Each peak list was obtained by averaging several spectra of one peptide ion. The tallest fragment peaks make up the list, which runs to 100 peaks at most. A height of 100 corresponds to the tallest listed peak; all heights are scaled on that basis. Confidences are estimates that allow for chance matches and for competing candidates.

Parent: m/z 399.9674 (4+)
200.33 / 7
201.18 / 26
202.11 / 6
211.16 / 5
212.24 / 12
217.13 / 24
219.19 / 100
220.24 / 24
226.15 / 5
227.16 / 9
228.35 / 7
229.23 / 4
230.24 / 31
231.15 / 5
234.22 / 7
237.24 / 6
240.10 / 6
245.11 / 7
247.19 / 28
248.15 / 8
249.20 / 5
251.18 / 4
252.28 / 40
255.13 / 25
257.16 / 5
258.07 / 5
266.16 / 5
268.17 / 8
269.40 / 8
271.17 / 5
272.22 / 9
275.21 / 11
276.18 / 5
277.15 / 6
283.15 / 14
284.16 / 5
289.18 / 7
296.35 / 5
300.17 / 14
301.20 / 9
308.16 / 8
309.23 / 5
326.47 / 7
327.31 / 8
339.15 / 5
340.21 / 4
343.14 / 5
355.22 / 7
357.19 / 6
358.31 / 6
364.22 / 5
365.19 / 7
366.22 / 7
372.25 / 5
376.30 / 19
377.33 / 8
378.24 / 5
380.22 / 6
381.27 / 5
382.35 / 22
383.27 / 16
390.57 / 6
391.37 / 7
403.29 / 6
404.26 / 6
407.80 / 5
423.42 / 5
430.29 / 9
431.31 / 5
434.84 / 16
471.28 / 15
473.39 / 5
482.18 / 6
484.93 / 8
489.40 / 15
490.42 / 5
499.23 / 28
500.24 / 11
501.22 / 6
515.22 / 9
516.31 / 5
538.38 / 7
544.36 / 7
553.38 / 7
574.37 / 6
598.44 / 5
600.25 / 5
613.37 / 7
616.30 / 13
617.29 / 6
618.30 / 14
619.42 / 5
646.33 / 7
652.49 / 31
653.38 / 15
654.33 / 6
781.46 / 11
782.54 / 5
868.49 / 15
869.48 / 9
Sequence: TKAEADISEYITKK (very strong)
Modified residues: none; Chemical formula: C70H117N17O25; Intensity explained: 22%; Bonds covered: 9 of 13; Protein match: Protein GnsB (gnsB, P77695); Location: 8-21
Peak annotations: 212.24 b2-H2O; 230.24 b2; 275.21 y2; 283.15 b3-H2O; 376.30 y3; 430.29 b4; 434.84 y7++; 489.40 y4; 490.42 y4 iso1; 616.30 b6; 617.29 b6 iso1; 652.49 y5; 653.38 y5 iso1; 781.46 y6; 782.54 y6 iso1; 868.49 y7; 869.48 y7 iso1

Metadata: Sample source (organism): Escherichia coli. The data were collected using HCD fragmentation. Fragment masses are of low resolution, good to about 0.5 m/z.